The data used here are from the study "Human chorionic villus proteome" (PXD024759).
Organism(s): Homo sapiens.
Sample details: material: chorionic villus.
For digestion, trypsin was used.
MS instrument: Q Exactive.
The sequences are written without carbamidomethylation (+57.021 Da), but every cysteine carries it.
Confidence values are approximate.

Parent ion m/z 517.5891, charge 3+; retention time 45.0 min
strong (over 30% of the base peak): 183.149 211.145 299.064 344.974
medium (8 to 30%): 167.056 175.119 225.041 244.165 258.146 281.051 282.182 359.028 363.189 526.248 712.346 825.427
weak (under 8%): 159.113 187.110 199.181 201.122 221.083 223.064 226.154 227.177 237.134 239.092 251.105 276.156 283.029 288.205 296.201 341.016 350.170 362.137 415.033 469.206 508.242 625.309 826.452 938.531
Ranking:
1. ENKDVLAFTCEPK 60%
Neutral mass: 1549.745 Da
Labelled peaks: 187.110 (y3 2+), 226.154 (y2-H2O), 244.165 (y2), 469.206 (b4-H2O)